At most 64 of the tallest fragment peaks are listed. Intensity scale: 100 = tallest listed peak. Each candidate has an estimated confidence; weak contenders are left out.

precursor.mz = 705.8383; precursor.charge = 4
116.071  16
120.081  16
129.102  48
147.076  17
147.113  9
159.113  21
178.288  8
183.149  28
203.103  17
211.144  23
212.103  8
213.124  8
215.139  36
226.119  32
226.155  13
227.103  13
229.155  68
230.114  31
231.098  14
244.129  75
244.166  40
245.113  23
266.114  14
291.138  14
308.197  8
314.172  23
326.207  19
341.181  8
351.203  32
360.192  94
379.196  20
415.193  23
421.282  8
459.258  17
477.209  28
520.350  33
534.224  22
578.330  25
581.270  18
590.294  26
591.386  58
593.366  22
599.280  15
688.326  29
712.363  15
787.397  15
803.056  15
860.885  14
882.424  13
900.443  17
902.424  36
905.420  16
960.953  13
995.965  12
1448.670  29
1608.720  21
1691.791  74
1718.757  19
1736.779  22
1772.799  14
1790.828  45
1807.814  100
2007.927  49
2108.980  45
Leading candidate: DKGNPSLTSIAQVNIDVQDVNDNTPK and a calcium ion in place of two protons (+37.947 Da), position not fixed by the fragments [probable]
Taxon: Exaiptasia diaphana
Precursor neutral mass: 2819.324 Da
Annotated peaks: 129.102 (y(1)-H2O); 147.113 (y(1)); 212.103 (int NP); 215.139 (int LT); 226.119 (b(2)-H2O); 226.155 (y(2)-H2O); 227.103 (b(2)-NH3); 244.129 (b(2)); 244.166 (y(2)); 291.138 (b(6)-H2O^2+); 415.193 (b(4)); 459.258 (y(4)); 581.270 (b(6)-H2O); 599.280 (b(6)); 688.326 (y(6)); 712.363 (b(7)); 787.397 (y(7)); 882.424 (b(9)-H2O); 900.443 (b(9)); 902.424 (y(8)); 960.953 (y(17)^2+); 995.965 (y(18)-NH3^2+); 1608.720 (y(14)); 1691.791 (b(16)); 1718.757 (y(15)-H2O); 1736.779 (y(15)); 1807.814 (y(16)); 2007.927 (y(18)); 2108.980 (y(19))

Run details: The sample was sourced from Exaiptasia diaphana. Urea lysis, FASP trypsin/Lys-C digestion, high pH reversed-phase fractionation, TiO2 phosphopeptide enrichment, nanoLC on C18 with Q Exactive HF (DDA) or Orbitrap Fusion Lumos (DIA). Sample conditions: material: whole anemones; extract: TiO2 phosphopeptide enrichment after high pH fractionation. The enzyme used for digestion was trypsin. Fragment peaks have been charge-reduced to 1+ wherever their charge could be determined.